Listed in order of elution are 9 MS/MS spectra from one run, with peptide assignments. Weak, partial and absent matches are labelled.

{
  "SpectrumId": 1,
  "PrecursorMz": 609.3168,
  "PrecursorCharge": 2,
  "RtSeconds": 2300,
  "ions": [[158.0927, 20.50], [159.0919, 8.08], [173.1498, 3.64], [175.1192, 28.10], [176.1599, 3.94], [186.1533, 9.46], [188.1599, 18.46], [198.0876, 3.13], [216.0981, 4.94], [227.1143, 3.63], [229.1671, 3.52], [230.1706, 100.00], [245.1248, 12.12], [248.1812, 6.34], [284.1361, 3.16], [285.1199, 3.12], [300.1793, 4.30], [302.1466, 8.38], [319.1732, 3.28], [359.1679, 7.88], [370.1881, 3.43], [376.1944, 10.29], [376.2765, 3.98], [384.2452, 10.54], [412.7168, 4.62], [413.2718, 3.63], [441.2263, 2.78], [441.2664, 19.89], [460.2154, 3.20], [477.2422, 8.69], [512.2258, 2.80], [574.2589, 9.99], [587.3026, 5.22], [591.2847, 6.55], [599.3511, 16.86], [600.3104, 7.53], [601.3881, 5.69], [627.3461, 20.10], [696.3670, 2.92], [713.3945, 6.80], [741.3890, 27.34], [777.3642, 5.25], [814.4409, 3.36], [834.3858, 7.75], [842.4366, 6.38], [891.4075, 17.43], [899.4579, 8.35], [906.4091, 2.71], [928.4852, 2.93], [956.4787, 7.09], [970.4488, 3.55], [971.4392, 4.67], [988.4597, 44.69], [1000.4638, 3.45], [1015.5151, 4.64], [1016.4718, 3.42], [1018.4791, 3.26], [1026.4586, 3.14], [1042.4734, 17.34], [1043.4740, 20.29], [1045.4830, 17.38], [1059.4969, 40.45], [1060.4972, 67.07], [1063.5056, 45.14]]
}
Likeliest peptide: (tmt)-PGGWNTGGSR (prob. 99%)
Ions assigned:
175.1192: y1+ +R
319.1732: y3+ +GS
376.1944: y4+ +G
477.2422: y5+ +T
591.2847: y6+ +N
777.3642: y7+ +W
834.3858: y8+ +G
891.4075: y9+ +G
384.2452: b2+ +(tmt)-PG
441.2664: b3+ +G
627.3461: b4+ +W
741.3890: b5+ +N
842.4366: b6+ +T
899.4579: b7+ +G
956.4787: b8+ +G
158.0927: y1-NH3+
245.1248: y2-NH3+
302.1466: y3-NH3+
359.1679: y4-NH3+
460.2154: y5-NH3+
574.2589: y6-NH3+
413.2718: a3+
599.3511: a4+
713.3945: a5+
814.4409: a6+
928.4852: a8+
600.3104: p-H2O++
198.0876: internal TGG-H2O
216.0981: internal TGG
159.0919: immonium W
230.1706: tag ion

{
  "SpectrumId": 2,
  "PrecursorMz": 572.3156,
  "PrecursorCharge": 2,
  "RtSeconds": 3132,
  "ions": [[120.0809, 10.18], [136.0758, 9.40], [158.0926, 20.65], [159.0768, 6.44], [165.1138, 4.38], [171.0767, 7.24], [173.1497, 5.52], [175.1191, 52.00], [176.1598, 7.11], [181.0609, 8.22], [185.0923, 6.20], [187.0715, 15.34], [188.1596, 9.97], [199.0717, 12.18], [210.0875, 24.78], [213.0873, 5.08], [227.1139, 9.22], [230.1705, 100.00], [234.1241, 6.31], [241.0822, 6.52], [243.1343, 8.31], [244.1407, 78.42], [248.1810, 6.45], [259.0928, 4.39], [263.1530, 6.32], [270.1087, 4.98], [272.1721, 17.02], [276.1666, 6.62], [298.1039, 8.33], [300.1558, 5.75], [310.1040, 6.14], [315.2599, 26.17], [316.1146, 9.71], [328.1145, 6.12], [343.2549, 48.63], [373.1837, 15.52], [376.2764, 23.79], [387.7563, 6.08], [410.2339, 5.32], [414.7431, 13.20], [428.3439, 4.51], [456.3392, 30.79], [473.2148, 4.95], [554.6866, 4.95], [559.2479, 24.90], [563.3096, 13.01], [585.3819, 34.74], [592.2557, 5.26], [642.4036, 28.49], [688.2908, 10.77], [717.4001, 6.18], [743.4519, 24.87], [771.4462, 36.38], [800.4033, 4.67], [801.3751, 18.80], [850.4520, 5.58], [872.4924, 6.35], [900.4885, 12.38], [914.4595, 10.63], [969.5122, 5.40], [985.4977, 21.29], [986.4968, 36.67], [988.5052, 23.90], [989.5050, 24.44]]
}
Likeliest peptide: (tmt)-LLEGEES(-h2o)R (prob. 90%)
Ions assigned:
175.1191: y1+ +R
244.1407: y2+ +S(-h2o)
373.1837: y3+ +E
559.2479: y5+ +GE
688.2908: y6+ +E
801.3751: y7+ +L
343.2549: b1+ +(tmt)-L
456.3392: b2+ +L
585.3819: b3+ +E
642.4036: b4+ +G
771.4462: b5+ +E
900.4885: b6+ +E
969.5122: b7+ +S(-h2o)
158.0926: y1-NH3+
227.1139: y2-NH3+
315.2599: a1+
428.3439: a2+
743.4519: a5+
872.4924: a6+
563.3096: p-H2O++
159.0768: internal EG-CO
171.0767: internal ES(-h2o)-CO
181.0609: internal ES(-h2o)-H2O
187.0715: internal EG
199.0717: internal ES(-h2o)
241.0822: internal EE-H2O
243.1343: internal LE
259.0928: internal EE
298.1039: internal EGE-H2O
300.1558: internal LEG
310.1040: internal EES(-h2o)-H2O
316.1146: internal EGE
328.1145: internal EES(-h2o)
230.1705: tag ion

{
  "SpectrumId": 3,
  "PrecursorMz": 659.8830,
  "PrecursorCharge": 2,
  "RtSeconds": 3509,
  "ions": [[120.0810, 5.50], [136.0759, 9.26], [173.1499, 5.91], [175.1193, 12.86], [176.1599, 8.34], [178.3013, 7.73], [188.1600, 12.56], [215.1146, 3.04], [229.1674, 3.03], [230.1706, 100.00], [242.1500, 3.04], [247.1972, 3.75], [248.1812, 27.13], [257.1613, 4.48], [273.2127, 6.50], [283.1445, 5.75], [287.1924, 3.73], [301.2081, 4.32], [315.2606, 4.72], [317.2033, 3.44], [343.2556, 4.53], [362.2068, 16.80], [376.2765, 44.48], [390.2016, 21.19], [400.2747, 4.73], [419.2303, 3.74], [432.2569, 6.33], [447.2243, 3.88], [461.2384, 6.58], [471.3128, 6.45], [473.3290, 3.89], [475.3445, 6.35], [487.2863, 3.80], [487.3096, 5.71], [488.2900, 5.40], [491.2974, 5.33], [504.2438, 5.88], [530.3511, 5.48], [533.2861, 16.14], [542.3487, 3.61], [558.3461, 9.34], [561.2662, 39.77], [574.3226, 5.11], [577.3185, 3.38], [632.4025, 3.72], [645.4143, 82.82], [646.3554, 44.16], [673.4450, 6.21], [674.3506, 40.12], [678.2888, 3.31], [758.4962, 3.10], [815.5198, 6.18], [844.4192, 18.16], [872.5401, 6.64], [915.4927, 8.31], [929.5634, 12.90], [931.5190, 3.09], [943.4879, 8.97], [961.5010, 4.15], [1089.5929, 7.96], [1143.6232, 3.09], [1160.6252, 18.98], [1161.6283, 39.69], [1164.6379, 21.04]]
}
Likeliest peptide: (tmt)-C(cam)GGGLP(ox)GVK(tmt) (prob. 70%); else other (prob. 30%)
Ions assigned:
376.2765: y1+ +K(tmt)
475.3445: y2+ +V
645.4143: y4+ +P(ox)G
758.4962: y5+ +L
815.5198: y6+ +G
872.5401: y7+ +G
929.5634: y8+ +G
390.2016: b1+ +(tmt)-C(cam)
447.2243: b2+ +G
504.2438: b3+ +G
561.2662: b4+ +G
674.3506: b5+ +L
844.4192: b7+ +P(ox)G
943.4879: b8+ +V
362.2068: a1+
419.2303: a2+
646.3554: a5+
915.4927: a8+
230.1706: tag ion

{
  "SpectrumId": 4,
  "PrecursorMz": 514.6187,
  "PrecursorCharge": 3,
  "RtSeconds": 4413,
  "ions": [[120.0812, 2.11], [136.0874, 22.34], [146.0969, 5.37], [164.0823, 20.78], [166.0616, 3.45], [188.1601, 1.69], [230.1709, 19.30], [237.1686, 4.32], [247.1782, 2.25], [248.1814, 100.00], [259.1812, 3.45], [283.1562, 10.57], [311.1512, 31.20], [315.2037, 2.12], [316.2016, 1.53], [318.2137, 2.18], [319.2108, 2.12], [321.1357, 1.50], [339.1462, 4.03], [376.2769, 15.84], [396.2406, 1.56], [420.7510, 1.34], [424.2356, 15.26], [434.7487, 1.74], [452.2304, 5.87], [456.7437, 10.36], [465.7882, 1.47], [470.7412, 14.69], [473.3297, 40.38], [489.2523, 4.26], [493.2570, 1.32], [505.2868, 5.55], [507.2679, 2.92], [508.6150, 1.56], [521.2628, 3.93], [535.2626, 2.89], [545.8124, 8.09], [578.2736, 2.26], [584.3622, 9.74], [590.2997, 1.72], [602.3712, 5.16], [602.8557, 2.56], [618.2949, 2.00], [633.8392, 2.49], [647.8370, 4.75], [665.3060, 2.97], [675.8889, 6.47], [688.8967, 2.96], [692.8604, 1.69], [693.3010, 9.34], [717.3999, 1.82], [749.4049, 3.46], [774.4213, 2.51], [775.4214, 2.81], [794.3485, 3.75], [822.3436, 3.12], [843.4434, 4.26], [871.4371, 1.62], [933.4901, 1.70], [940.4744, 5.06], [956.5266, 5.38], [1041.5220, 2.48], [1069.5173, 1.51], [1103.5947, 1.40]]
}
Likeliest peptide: unknown

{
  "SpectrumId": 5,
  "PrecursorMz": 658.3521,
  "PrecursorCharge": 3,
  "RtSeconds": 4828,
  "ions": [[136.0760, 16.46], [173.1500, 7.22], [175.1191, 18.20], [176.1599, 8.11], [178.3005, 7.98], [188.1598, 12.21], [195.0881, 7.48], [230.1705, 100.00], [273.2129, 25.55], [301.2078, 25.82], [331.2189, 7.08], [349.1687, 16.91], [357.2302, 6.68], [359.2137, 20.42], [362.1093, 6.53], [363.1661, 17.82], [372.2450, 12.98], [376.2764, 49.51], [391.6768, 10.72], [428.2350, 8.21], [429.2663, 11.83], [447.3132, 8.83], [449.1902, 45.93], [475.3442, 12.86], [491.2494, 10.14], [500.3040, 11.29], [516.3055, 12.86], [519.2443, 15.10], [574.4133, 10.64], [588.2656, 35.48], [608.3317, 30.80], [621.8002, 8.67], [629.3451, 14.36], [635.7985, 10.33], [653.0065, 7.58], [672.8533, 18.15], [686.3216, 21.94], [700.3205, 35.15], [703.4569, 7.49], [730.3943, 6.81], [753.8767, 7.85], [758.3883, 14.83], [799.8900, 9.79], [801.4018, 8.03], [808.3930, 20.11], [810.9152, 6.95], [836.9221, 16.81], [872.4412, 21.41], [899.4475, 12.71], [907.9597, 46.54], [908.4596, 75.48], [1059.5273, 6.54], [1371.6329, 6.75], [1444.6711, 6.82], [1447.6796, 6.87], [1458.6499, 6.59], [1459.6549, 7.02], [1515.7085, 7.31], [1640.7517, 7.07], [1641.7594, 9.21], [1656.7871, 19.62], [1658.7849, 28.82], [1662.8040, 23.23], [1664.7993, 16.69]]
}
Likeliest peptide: (tmt)-AAGAEEYAQQEVVK(tmt) + a sodium ion in place of a proton (+21.982 Da) (site open) (prob. 90%)
Ions assigned:
376.2764: y1+ +K(tmt)
475.3442: y2+ +V
574.4133: y3+ +V
608.3317: y8++
672.8533: y9++ +E
801.4018: y12++ +GAE
836.9221: y13++ +A
301.2078: b1+ +(tmt)-A
372.2450: b2+ +A
429.2663: b3+ +G
500.3040: b4+ +A
629.3451: b5+ +E
758.3883: b6+ +E
273.2129: a1+
730.3943: a6+
363.1661: internal YAQ
136.0760: immonium Y
230.1705: tag ion

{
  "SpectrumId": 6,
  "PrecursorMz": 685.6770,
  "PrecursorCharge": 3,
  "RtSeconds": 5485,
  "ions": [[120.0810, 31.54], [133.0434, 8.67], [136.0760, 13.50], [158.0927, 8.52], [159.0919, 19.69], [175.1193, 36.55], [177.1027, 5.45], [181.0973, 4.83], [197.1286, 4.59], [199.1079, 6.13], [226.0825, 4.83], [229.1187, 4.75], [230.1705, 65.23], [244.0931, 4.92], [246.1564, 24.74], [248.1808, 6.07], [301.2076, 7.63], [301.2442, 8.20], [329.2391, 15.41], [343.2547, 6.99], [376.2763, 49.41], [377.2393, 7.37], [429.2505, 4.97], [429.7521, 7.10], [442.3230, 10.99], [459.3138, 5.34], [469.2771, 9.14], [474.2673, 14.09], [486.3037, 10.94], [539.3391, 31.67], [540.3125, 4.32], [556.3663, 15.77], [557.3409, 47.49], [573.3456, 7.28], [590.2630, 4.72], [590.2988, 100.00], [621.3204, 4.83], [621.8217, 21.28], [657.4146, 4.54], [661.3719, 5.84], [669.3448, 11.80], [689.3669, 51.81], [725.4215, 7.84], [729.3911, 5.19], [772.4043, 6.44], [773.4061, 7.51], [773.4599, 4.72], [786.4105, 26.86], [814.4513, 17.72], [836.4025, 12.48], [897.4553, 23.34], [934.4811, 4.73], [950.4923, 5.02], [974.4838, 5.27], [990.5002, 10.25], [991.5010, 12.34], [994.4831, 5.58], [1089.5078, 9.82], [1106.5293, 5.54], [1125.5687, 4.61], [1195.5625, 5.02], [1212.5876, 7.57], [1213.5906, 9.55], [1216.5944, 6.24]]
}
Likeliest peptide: (tmt)-ASSDVM(ox)LN(deam)GFGGDAPTLR selected as M+1 (prob. 90%)
Ions assigned:
175.1193: y1+ +R
486.3037: y4+ +PTL
557.3409: y5+ +A
729.3911: y7+ +GD
786.4105: y8+ +G
990.5002: y10+ +GF
301.2076: b1+ +(tmt)-A
590.2988: b4+ +SSD
689.3669: b5+ +V
836.4025: b6+ +M(ox)
158.0927: y1-NH3+
469.2771: y4-NH3+
540.3125: y5-NH3+
772.4043: b6-CH4SO+
661.3719: a5+
181.0973: internal PT-H2O
199.1079: internal PT
229.1187: internal LN(deam)
244.0931: internal GDA
120.0810: immonium F
230.1705: tag ion
773.4061: b6-CH4SO+ isotope
991.5010: y10+ isotope

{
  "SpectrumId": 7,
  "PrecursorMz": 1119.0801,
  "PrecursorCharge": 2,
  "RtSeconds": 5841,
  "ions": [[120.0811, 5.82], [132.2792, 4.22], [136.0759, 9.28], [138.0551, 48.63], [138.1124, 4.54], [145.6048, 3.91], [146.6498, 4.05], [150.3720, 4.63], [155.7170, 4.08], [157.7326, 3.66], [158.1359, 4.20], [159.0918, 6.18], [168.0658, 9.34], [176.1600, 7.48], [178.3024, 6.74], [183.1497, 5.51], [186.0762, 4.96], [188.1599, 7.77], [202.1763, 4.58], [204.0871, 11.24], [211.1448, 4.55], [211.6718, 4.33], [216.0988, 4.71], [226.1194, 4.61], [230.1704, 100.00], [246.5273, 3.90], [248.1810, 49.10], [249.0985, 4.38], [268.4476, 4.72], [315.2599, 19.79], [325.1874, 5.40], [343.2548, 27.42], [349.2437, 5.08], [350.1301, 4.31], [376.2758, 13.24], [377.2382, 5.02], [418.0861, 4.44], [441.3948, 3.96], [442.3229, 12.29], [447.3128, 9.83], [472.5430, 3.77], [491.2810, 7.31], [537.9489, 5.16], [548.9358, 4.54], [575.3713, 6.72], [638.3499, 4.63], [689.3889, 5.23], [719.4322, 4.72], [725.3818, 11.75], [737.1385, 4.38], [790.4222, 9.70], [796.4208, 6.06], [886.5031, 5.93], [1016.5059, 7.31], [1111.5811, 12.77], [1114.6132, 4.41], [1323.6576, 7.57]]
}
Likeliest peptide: (tmt)-FNFSAYGM(ox)GPAC(cam)LQAK(tmt) selected as M+1 (prob. 80%); else (tmt)-FNFSAYGMGP(ox)AC(cam)LQAK(tmt) selected as M+1 (prob. 5%)
Positional isomers that this scan does not fully resolve.
Ions assigned under the best match:
376.2758: y1+ +K(tmt)
447.3128: y2+ +A
575.3713: y3+ +Q
377.2382: b1+ +(tmt)-F
491.2810: b2+ +N
638.3499: b3+ +F
725.3818: b4+ +S
796.4208: b5+ +A
1016.5059: b7+ +YG
349.2437: a1+
120.0811: immonium F
136.0759: immonium Y
230.1704: tag ion

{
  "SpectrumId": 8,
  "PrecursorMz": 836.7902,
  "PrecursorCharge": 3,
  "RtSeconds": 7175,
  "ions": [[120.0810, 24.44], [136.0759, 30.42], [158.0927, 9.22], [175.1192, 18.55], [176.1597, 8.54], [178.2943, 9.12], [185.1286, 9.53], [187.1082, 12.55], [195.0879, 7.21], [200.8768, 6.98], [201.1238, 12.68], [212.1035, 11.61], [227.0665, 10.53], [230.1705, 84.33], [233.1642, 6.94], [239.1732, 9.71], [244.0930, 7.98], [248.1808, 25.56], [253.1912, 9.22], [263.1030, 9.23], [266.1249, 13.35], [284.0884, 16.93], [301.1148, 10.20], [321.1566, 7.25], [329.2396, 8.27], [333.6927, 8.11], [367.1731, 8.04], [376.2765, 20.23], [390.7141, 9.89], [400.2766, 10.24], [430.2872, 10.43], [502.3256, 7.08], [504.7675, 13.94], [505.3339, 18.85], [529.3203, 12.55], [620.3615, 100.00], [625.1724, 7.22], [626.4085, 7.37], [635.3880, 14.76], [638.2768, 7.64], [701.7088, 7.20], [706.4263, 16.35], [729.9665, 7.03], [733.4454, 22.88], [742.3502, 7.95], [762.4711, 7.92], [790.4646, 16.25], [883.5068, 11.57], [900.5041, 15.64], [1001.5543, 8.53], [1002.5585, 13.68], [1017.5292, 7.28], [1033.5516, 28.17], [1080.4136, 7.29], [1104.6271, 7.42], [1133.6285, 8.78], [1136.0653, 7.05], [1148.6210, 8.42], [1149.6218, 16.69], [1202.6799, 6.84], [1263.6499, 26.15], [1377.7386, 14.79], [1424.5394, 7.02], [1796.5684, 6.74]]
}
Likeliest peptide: K(tmt)FDLGQDVIDFTGHALALYR (prob. 99%)
Ions assigned:
175.1192: y1+ +R
635.3880: y5+
706.4263: y6+ +A
900.5041: y8+ +GH
1001.5543: y9+ +T
1148.6210: y10+ +F
1263.6499: y11+ +D
505.3339: b2+ +K(tmt)F
620.3615: b3+ +D
733.4454: b4+ +L
790.4646: b5+ +G
1033.5516: b7+ +QD
158.0927: y1-NH3+
321.1566: y2-NH3+
762.4711: a5+
266.1249: internal GHA
301.1148: internal GQD
367.1731: internal TGHA
120.0810: immonium F
136.0759: immonium Y
230.1705: tag ion

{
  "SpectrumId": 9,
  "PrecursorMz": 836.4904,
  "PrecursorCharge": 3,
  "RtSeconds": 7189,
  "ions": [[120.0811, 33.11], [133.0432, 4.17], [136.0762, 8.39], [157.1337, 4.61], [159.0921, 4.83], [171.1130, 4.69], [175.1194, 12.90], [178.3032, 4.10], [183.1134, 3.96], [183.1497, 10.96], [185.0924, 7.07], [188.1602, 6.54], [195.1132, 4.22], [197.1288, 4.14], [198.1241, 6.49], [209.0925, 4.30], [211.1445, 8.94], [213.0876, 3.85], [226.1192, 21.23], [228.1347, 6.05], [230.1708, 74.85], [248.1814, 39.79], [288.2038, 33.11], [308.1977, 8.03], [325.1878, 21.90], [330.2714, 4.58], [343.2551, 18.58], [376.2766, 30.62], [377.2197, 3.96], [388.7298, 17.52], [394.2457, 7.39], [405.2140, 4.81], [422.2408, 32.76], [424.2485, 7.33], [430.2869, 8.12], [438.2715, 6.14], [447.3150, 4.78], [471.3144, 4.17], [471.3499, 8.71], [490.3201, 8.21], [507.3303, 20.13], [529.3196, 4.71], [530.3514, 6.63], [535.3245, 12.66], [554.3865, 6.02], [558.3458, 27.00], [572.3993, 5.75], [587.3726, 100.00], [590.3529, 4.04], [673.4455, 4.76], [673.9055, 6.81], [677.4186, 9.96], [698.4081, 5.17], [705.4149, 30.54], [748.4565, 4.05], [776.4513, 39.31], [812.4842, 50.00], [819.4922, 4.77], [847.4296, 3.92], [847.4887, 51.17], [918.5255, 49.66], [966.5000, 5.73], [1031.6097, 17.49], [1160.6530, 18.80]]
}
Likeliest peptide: (tmt)-LSQFAAALEPPLNLPQPNK(tmt) selected as M+1 (prob. 99%)
Ions assigned:
376.2766: y1+ +K(tmt)
490.3201: y2+ +N
587.3726: y3+ +P
812.4842: y5+ +PQ
673.9055: y10++
343.2551: b1+ +(tmt)-L
430.2869: b2+ +S
558.3458: b3+ +Q
705.4149: b4+ +F
776.4513: b5+ +A
847.4887: b6+ +A
918.5255: b7+ +A
1031.6097: b8+ +L
1160.6530: b9+ +E
698.4081: y4-NH3+
530.3514: a3+
677.4186: a4+
748.4565: a5+
819.4922: a6+
183.1497: internal PL-CO
195.1132: internal PP
198.1241: internal PQ-CO
211.1445: internal PL
226.1192: internal PQ
228.1347: internal LN
308.1977: internal PPL
325.1878: internal PLN
422.2408: internal PPLN
438.2715: internal PLNL
535.3245: internal PPLNL
120.0811: immonium F
230.1708: tag ion

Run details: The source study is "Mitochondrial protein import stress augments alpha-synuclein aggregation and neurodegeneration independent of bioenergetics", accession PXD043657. The sample was obtained from Mus musculus. Sample conditions: material: spinal cord, Triton X-100 insoluble fraction; extract: 0.5% Triton X-100 insoluble fraction. Cleaved with trypsin. MS/MS acquired on Orbitrap Fusion Lumos.